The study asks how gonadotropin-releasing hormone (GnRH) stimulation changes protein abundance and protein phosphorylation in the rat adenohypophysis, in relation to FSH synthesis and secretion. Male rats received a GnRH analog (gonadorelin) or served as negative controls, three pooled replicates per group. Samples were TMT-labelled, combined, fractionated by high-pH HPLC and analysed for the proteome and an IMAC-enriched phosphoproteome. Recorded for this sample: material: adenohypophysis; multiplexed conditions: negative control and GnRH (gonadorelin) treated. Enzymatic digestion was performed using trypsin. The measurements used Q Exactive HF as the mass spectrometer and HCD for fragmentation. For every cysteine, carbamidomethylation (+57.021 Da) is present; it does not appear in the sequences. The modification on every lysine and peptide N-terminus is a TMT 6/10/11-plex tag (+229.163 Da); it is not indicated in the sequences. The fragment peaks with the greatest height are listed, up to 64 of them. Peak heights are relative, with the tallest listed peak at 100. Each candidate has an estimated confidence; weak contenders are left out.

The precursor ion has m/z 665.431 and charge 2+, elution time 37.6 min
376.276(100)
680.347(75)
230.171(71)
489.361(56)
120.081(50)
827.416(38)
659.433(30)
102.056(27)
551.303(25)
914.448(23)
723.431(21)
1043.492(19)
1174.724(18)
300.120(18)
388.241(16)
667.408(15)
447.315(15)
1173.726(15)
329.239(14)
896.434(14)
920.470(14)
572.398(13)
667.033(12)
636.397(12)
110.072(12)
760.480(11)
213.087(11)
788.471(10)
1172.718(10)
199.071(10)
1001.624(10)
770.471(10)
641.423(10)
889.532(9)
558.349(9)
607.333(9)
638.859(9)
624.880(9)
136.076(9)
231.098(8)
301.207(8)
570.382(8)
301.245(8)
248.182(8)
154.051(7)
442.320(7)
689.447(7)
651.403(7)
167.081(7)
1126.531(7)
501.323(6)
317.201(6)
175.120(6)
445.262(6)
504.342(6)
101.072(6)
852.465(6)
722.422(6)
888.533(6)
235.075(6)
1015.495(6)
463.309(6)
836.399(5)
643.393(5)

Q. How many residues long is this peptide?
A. 8 amino acid residues.

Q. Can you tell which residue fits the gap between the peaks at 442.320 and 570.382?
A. The observed gap, 128.062, agrees with the residue mass of glutamine (Q), 128.059.

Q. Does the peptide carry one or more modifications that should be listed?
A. Negative.

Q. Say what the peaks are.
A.
| m/z | ion |
|---|---|
| 376.276 | y1 |
| 230.171 | intact tag |
| 102.056 | imm. E |
| 447.315 | y2 |
| 329.239 | b1 |
| 760.480 | y5 |
| 1001.624 | y7 |
| 770.471 | b5 |
| 641.423 | b4 |
| 570.382 | b3 |
| 301.245 | a1 |
| 442.320 | b2 |
| 689.447 | y4 |
| 101.072 | imm. Q |
| 888.533 | y6 |

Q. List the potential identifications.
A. VLQAELAK
Match probability: 0.99

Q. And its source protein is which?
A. G kinase-anchoring protein 1 (Gkap1, Q5XIG5), residues 342 to 349.

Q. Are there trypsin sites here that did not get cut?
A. None present.

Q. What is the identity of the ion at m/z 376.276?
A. The m/z 376.276 peak is y1, meaning the last residue (K), charge 1+.